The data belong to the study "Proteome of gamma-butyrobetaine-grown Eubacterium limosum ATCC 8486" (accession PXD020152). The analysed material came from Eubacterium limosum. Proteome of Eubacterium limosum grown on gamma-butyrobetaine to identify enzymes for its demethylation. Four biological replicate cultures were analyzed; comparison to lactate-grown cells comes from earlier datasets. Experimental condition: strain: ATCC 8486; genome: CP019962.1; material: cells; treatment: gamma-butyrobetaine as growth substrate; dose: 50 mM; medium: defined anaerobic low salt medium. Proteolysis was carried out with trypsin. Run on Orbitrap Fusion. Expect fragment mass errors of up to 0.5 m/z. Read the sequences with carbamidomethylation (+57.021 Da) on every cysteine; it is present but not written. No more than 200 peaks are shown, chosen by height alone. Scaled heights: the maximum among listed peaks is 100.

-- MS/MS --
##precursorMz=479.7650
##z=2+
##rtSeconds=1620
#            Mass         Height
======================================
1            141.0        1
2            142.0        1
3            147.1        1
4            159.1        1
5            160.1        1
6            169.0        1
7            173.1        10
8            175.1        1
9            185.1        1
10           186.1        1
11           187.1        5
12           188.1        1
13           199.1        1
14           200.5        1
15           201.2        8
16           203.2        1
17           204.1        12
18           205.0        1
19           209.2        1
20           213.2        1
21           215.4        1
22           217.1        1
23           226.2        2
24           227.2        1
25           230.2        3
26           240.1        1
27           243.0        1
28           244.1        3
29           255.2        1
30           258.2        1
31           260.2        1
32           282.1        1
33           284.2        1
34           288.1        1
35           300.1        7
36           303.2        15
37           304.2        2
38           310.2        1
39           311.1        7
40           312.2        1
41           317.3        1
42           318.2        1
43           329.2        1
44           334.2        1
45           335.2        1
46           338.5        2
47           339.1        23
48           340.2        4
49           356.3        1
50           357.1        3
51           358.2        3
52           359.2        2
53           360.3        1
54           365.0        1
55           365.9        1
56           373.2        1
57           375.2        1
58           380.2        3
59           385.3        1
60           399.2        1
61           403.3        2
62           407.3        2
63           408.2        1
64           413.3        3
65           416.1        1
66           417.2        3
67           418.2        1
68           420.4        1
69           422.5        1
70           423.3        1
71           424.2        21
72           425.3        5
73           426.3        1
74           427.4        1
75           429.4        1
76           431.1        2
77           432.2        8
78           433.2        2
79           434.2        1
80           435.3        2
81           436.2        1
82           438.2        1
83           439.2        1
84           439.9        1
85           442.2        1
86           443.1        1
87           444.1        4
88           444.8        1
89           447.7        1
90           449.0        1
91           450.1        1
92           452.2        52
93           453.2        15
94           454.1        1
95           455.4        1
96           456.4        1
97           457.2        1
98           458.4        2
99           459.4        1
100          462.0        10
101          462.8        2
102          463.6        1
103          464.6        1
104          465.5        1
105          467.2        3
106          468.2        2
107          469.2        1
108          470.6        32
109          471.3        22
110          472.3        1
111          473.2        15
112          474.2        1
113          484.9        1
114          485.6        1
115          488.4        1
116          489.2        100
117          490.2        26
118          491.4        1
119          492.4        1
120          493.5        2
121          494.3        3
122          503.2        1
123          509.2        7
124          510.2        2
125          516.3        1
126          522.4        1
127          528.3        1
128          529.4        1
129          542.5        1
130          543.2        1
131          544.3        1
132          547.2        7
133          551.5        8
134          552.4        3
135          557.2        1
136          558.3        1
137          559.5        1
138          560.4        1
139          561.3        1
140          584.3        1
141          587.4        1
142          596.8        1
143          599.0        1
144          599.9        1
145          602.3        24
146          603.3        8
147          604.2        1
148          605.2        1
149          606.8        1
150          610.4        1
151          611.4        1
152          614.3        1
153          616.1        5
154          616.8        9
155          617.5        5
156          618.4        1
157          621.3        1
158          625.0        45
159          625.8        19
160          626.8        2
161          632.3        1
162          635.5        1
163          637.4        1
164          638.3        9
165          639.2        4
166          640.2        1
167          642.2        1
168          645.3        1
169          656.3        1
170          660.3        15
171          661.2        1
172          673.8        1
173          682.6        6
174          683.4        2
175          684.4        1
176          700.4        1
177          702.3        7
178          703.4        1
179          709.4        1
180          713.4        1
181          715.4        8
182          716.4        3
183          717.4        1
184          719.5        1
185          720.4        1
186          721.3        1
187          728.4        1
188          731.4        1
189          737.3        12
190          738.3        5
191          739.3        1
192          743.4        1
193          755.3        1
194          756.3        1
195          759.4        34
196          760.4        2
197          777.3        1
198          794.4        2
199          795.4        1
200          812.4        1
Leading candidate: ENLLGEVGK
Conf.: 0.99
Other contenders: -
PTMs: none
Molecular formula: C41H71N11O15
Precursor error: +2.4 ppm
Measured neutral mass: 957.515 Da
Residues the ladder does not order: E1-N2, G8-K9
Assigned peaks:
187.1: y2-NH3
204.1: y2
226.2: b2-H2O
244.1: b2
303.2: y3
339.1: b3-H2O
357.1: b3
432.2: y4
433.2: y4 13C
452.2: b4-H2O
470.6: precursor-H2O^2
489.2: y5
490.2: y5 13C
509.2: b5-H2O
602.3: y6
603.3: y6 13C
638.3: b6-H2O
715.4: y7
716.4: y7 13C
737.3: b7-H2O
794.4: b8-H2O
795.4: b8-H2O 13C